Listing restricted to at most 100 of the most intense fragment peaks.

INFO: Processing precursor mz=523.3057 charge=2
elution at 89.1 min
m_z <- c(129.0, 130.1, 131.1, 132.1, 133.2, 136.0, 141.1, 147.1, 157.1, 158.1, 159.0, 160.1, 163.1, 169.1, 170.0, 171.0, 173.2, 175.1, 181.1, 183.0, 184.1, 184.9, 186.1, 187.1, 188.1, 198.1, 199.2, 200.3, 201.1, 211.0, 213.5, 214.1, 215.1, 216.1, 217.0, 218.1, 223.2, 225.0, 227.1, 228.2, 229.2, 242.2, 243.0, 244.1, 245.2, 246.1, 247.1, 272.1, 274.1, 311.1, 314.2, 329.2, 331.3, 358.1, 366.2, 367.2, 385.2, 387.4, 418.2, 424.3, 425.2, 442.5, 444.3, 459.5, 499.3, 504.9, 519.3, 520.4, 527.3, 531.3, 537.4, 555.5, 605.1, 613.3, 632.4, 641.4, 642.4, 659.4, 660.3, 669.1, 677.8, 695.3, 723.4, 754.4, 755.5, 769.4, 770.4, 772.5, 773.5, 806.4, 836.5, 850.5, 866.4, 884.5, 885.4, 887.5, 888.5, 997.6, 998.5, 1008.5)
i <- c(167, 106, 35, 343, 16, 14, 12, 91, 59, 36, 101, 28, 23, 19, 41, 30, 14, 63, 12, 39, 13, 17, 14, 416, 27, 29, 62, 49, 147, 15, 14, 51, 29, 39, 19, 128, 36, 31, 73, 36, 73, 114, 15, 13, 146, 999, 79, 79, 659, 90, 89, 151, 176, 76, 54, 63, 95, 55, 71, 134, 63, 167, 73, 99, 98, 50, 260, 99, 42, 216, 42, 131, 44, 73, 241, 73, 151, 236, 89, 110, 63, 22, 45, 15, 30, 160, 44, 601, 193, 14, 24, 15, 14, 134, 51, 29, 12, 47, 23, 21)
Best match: SWLQSLLAK
Confidence: 99%
PTMs: none | Elemental formula: C49H80N12O13 | Mass error: +0.1 ppm | Share of listed intensity explained: 44% | Cleavages seen: 7 of 8 | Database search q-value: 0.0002 | From protein: 6-phosphogluconate dehydrogenase, decarboxylating (MSMEG_0002, A0QND7) | Protein positions: 211-219 | Stretches of unproven order: S1-W2
Fragment matches: 147.1 = y_1 +K | 218.1 = y_2 +A | 331.3 = y_3 +L | 444.3 = y_4 +L | 531.3 = y_5 +S | 659.4 = y_6 +Q | 772.5 = y_7 +L | 274.1 = b_2 +SW | 129.0 = y_1-H2O | 201.1 = y_2-NH3 | 314.2 = y_3-NH3 | 641.4 = y_6-H2O | 642.4 = y_6-NH3 | 755.5 = y_7-NH3 | 246.1 = a_2 | 159.0 = immonium W | 660.3 = y_6 13C | 773.5 = y_7 13C

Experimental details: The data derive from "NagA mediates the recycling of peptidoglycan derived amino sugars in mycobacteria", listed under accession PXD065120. The biological source of the sample is Mycolicibacterium smegmatis. The digestion used trypsin. Instrument used: Orbitrap Fusion. Fragment masses are of low resolution, good to about 0.5 m/z.